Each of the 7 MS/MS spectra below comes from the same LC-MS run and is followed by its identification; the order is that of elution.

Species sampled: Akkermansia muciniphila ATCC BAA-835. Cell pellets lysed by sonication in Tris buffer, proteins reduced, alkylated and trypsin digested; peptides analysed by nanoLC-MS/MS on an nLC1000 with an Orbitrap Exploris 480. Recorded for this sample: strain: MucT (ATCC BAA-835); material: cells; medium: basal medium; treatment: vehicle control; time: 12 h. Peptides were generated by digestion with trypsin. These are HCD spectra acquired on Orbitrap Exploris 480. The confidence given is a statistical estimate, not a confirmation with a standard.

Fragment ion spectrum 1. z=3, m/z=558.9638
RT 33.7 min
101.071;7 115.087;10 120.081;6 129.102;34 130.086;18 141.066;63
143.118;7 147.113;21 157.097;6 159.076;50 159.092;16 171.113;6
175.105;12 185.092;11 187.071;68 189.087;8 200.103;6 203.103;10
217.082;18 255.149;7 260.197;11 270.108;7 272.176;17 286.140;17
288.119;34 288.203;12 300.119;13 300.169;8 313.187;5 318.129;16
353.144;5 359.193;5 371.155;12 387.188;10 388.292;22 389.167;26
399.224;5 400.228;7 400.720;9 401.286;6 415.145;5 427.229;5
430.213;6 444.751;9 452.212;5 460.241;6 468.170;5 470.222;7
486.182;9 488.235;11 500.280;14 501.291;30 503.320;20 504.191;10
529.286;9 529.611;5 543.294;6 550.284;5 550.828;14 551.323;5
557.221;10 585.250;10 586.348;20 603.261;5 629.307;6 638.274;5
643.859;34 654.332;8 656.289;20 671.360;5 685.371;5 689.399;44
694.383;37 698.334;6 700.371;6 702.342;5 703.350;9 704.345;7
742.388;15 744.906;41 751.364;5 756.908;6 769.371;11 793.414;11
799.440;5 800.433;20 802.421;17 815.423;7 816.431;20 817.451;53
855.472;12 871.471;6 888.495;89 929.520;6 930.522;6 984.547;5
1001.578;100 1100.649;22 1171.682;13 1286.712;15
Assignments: 147.113 -> y1, 260.197 -> y2, 388.292 -> y3, 503.320 -> y4, 689.399 -> y5, 817.451 -> y6, 888.495 -> y7, 444.751 -> y7²⁺, 1001.578 -> y8, 501.291 -> y8²⁺, 1100.649 -> y9, 550.828 -> y9²⁺, 1171.682 -> y10, 586.348 -> y10²⁺, 1286.712 -> y11, 643.859 -> y11²⁺, 694.383 -> y12²⁺, 744.906 -> y13²⁺, 802.421 -> y14²⁺, 187.071 -> b2, 288.119 -> b3, 389.167 -> b4, 504.191 -> b5, 129.102 -> y1-H2O, 130.086 -> y1-NH3, 799.440 -> y6-H2O, 800.433 -> y6-NH3, 400.228 -> y6-H2O²⁺, 400.720 -> y6-NH3²⁺, 871.471 -> y7-NH3, 984.547 -> y8-NH3, 685.371 -> y12-H2O²⁺, 793.414 -> y14-H2O²⁺, 270.108 -> b3-H2O, 371.155 -> b4-H2O, 486.182 -> b5-H2O, 557.221 -> b6-H2O, 656.289 -> b7-H2O, 769.371 -> b8-H2O, 159.076 -> a2, 143.118 -> int. AV-CO, 171.113 -> int. AV, 185.092 -> int. TT-H2O, 189.087 -> int. DT-CO, 200.103 -> int. AQ, 203.103 -> int. TT, 217.082 -> int. DT, 286.140 -> int. DAV, 300.119 -> int. DTT-H2O, 313.187 -> int. LAQ, 318.129 -> int. DTT, 387.188 -> int. TDAV, 399.224 -> int. DAVL, 543.294 -> int. WDKI, 101.071 -> immonium Q, 159.092 -> immonium W
Interpretation: ADTTDAVLAQWDKIK, 0.99
Precursor error: +4.2 ppm | Bonds covered: 14 of 14 | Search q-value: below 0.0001 | Stretches of unproven order: none

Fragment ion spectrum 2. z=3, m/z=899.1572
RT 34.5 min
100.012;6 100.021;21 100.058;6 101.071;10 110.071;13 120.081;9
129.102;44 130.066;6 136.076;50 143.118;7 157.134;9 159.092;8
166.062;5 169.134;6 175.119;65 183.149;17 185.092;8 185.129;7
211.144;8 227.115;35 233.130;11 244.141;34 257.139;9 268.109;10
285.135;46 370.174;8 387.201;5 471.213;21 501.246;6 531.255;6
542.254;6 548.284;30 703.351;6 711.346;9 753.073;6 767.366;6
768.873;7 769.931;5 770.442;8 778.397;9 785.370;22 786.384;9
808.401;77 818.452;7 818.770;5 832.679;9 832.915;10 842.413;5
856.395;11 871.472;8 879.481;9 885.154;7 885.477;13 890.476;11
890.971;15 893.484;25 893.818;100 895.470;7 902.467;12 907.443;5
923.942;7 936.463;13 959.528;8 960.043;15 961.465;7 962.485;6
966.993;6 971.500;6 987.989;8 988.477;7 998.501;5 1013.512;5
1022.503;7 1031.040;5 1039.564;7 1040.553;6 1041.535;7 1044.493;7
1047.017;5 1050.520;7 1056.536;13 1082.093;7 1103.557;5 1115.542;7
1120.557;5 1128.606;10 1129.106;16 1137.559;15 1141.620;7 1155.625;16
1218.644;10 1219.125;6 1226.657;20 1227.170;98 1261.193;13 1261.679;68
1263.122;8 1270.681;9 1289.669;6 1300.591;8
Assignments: 175.119 -> y1, 387.201 -> y3, 778.397 -> y6, 907.443 -> y7, 1044.493 -> y8, 1128.606 -> y19²⁺, 1226.657 -> y21²⁺, 244.141 -> b2, 769.931 -> b14²⁺, 959.528 -> b17²⁺, 1261.193 -> b22²⁺, 370.174 -> y3-NH3, 227.115 -> b2-NH3, 893.484 -> p-NH3³⁺, 110.071 -> immonium H, 120.081 -> immonium F, 136.076 -> immonium Y, 1129.106 -> y19²⁺ iso1
Interpretation: SRPVPVKEAAALYRLHELMFPDR, 0.90
Precursor error: +2.6 ppm | Bonds covered: 8 of 22 | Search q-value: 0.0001 | Stretches of unproven order: S1-R2, P3-V4, P5-R14, L18-F20, P21-D22

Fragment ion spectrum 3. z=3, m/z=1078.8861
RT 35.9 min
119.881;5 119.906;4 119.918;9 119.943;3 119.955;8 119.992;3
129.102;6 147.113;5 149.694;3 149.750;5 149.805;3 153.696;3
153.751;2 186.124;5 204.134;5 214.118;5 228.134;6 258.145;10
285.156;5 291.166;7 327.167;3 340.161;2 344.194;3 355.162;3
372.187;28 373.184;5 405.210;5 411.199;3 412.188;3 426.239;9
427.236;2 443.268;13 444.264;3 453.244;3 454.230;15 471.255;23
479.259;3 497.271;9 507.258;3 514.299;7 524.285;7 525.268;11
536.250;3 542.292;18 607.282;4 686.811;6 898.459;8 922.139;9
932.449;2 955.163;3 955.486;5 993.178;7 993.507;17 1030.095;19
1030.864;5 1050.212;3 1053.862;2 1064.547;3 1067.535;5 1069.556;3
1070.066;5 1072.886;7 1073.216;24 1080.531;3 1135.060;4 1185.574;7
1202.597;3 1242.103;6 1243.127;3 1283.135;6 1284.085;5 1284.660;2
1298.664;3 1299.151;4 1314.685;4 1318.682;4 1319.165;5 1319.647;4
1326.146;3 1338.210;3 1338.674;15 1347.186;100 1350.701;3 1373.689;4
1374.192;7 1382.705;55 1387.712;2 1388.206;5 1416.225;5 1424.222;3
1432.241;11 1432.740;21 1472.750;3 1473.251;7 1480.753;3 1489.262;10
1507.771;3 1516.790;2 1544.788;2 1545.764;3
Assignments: 147.113 -> y1, 204.134 -> y2, 291.166 -> y3, 405.210 -> y4, 536.250 -> y5, 607.282 -> y6, 686.811 -> y12²⁺, 1135.060 -> y19²⁺, 1185.574 -> y20²⁺, 1242.103 -> y21²⁺, 1298.664 -> y22²⁺, 1347.186 -> y23²⁺, 1382.705 -> y24²⁺, 1432.241 -> y25²⁺, 1489.262 -> y26²⁺, 993.178 -> y26³⁺, 1545.764 -> y27²⁺, 1030.864 -> y27³⁺, 258.145 -> b3, 372.187 -> b4, 471.255 -> b5, 542.292 -> b6, 1314.685 -> b23²⁺, 1472.750 -> b26²⁺, 1544.788 -> b28²⁺, 129.102 -> y1-H2O, 186.124 -> y2-H2O, 1338.674 -> y23-NH3²⁺, 1373.689 -> y24-H2O²⁺, 1374.192 -> y24-NH3²⁺, 1480.753 -> y26-NH3²⁺, 355.162 -> b4-NH3, 453.244 -> b5-H2O, 454.230 -> b5-NH3, 524.285 -> b6-H2O, 525.268 -> b6-NH3, 1507.771 -> b27-NH3²⁺, 344.194 -> a4, 514.299 -> a6, 1072.886 -> p-H2O³⁺, 1073.216 -> p-NH3³⁺, 214.118 -> int. NV, 228.134 -> int. LN, 285.156 -> int. GLN, 993.507 -> y26³⁺ iso1, 1432.740 -> y25²⁺ iso1, 1473.251 -> b26²⁺ iso1
Interpretation: SGLNVAPIITHRLPYTEFREGFEAMNSGK, 0.99
Precursor error: +2.3 ppm | Bonds covered: 16 of 28 | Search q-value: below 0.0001 | Stretches of unproven order: S1-G2, H11-E17, F18-E23

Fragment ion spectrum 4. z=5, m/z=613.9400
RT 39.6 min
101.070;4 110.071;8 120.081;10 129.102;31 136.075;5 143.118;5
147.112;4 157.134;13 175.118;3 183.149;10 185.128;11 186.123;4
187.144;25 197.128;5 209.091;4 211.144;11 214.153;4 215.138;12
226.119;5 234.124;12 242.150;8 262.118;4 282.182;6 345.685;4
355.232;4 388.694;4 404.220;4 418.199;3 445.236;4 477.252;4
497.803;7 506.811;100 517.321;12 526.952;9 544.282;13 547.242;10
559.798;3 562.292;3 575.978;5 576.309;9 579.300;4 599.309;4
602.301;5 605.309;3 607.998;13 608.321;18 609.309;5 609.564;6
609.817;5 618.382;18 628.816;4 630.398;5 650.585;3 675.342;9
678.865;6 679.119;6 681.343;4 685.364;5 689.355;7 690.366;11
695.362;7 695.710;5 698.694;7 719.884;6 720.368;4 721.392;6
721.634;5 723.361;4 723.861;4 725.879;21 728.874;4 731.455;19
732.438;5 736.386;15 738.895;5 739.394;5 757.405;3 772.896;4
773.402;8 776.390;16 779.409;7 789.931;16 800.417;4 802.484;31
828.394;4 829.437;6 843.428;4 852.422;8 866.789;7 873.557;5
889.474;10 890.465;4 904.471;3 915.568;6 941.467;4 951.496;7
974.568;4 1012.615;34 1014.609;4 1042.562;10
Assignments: 175.118 -> y1, 544.282 -> y5, 681.343 -> y6, 602.301 -> y10²⁺, 723.361 -> y12²⁺, 772.896 -> y13²⁺, 829.437 -> y14²⁺, 1042.562 -> y18²⁺, 695.362 -> y18³⁺, 866.789 -> y23³⁺, 904.471 -> y24³⁺, 185.128 -> b2, 242.150 -> b3, 355.232 -> b4, 157.134 -> a2, 214.153 -> a3, 110.071 -> immonium H, 120.081 -> immonium F, 723.861 -> y12²⁺ iso1
Interpretation: IAGIIAEEGKPCIIIVNKFDLFHPNASR, 0.90
Precursor error: +3.4 ppm | Bonds covered: 12 of 27 | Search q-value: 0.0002 | Stretches of unproven order: I1-A2, A6-K10, P11-I14, N17-K18, F19-F22, P24-S27
Probably mixed in: NFKAEVYVLTKEEGGR (3+, m/z 613.99): 262.118 -> b2, 547.242 -> y5, 675.342 -> y6, 689.355 -> b6, 776.390 -> y7, 852.422 -> b7, 889.474 -> y8, 951.496 -> b8

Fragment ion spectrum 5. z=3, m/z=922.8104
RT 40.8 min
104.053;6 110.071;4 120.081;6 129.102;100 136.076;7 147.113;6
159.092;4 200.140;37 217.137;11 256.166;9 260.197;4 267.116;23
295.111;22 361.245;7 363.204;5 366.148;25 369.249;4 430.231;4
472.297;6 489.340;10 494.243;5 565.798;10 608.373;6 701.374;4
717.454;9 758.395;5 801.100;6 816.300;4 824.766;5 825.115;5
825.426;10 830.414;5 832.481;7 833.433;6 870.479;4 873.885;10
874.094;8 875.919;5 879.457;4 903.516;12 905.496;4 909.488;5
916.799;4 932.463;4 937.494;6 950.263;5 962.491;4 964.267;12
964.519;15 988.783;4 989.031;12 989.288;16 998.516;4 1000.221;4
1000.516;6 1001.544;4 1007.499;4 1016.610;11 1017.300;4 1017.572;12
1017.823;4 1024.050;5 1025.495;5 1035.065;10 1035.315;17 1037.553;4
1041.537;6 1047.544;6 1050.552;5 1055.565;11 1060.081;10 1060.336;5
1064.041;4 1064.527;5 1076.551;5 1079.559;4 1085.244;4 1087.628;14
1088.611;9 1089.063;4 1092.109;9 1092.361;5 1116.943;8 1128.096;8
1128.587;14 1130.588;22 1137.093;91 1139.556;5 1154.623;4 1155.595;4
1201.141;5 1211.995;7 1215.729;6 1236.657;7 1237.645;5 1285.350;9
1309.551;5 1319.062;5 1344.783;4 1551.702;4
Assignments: 147.113 -> y1, 260.197 -> y2, 361.245 -> y3, 489.340 -> y4, 717.454 -> y6, 832.481 -> y7, 903.516 -> y8, 1016.610 -> y9, 1087.628 -> y10, 1215.729 -> y11, 608.373 -> y11²⁺, 1344.783 -> y12, 1024.050 -> y19²⁺, 1137.093 -> y21²⁺, 1201.141 -> y22²⁺, 801.100 -> y22³⁺, 1236.657 -> y23²⁺, 295.111 -> b2, 366.148 -> b3, 494.243 -> b4, 1309.551 -> b12, 1551.702 -> b14, 875.919 -> b16²⁺, 932.463 -> b17²⁺, 1025.495 -> b19²⁺, 1139.556 -> b21²⁺, 129.102 -> y1-H2O, 964.519 -> y18-H2O²⁺, 1079.559 -> y20-H2O²⁺, 1128.096 -> y21-H2O²⁺, 1128.587 -> y21-NH3²⁺, 267.116 -> a2, 916.799 -> p-H2O³⁺, 256.166 -> int. ALA, 363.204 -> int. YAK, 104.053 -> immonium M, 136.076 -> immonium Y
Interpretation: MYAKPETMNAGDLEKALADLDKTIK, 0.99
Precursor error: +4.1 ppm | Bonds covered: 16 of 24 | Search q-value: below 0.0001 | Stretches of unproven order: M1-Y2, P5-E6, T7-D12, L20-D21

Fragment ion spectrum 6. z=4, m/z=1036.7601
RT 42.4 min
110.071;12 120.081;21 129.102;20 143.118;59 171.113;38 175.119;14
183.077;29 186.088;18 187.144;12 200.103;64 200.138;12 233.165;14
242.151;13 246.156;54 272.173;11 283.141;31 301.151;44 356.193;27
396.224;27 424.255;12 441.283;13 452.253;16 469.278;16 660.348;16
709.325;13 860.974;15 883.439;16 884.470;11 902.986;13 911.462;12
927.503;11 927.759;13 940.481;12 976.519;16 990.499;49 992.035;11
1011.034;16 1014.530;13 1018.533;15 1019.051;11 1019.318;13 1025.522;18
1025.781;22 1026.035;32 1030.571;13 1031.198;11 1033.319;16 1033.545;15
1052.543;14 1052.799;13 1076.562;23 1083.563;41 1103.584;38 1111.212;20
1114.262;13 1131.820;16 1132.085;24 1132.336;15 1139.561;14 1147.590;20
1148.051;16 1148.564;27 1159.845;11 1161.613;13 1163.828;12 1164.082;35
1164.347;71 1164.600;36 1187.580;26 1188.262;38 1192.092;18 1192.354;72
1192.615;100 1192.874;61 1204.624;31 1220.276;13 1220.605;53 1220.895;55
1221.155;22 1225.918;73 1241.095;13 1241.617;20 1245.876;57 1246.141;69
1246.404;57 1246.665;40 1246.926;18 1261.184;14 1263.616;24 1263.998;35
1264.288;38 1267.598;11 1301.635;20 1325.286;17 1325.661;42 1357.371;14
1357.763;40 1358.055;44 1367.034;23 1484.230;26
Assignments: 175.119 -> y1, 246.156 -> y2, 660.348 -> y5, 883.439 -> y15²⁺, 990.499 -> y17²⁺, 1083.563 -> y19²⁺, 1147.590 -> y20²⁺, 1484.230 -> y25²⁺, 1111.212 -> y29³⁺, 1187.580 -> y31³⁺, 1225.918 -> y32³⁺, 1263.616 -> y33³⁺, 1301.635 -> y34³⁺, 171.113 -> b2, 242.151 -> b3, 356.193 -> b4, 469.278 -> b5, 1148.564 -> y9-NH3, 452.253 -> b5-NH3, 143.118 -> a2, 441.283 -> a5, 110.071 -> immonium H, 120.081 -> immonium F
Interpretation: GIANIDTQGAVHPDQFWQSVTLGNVKSDRFSDLWDAR, 0.90
Precursor error: -2.1 ppm | Bonds covered: 14 of 36 | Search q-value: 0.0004 | Stretches of unproven order: G1-I2, T7-Q8, G9-H12, P13-W17, S19-V20, T21-L22, G23-D32, L33-D35

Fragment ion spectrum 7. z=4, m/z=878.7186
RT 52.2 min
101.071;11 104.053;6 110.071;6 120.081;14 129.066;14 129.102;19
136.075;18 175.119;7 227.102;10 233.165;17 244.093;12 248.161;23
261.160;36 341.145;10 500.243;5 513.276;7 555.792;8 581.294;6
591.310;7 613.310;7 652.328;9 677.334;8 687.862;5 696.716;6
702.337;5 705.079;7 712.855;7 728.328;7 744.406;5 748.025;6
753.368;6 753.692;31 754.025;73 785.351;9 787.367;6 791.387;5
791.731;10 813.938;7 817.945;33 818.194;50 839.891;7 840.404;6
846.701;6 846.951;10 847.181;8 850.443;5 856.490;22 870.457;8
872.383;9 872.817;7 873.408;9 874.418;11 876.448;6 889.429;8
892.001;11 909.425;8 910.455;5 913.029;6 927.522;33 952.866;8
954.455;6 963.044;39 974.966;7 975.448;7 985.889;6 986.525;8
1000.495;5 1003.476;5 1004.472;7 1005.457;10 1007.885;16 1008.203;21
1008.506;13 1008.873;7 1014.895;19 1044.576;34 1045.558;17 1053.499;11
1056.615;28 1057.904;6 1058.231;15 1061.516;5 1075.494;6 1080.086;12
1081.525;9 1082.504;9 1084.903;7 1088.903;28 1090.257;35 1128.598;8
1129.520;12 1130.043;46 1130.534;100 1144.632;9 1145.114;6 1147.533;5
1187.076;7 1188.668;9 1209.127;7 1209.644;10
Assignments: 248.161 -> y2, 856.490 -> y15²⁺, 892.001 -> y16²⁺, 927.522 -> y17²⁺, 963.044 -> y18²⁺, 1044.576 -> y19²⁺, 696.716 -> y19³⁺, 1080.086 -> y20²⁺, 1144.632 -> y21²⁺, 1209.127 -> y22²⁺, 952.866 -> y26³⁺, 985.889 -> y27³⁺, 1014.895 -> y28³⁺, 1057.904 -> y29³⁺, 1090.257 -> y30³⁺, 817.945 -> y30⁴⁺, 1128.598 -> y31³⁺, 846.701 -> y31⁴⁺, 129.066 -> b2, 244.093 -> b3, 341.145 -> b4, 677.334 -> b13²⁺, 712.855 -> b14²⁺, 1088.903 -> b31³⁺, 129.102 -> y1-H2O, 513.276 -> y5-H2O, 101.071 -> a2, 120.081 -> immonium F, 136.075 -> immonium Y, 818.194 -> y30⁴⁺ iso1, 846.951 -> y31⁴⁺ iso1, 1058.231 -> y29³⁺ iso1
Interpretation: GADPESVGRLLEEAYAAAPFVRLLGRNQPADTK, 0.90
Precursor error: +6.6 ppm | Bonds covered: 15 of 32 | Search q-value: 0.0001 | Stretches of unproven order: G1-A2, G8-L11, P19-D31, T32-K33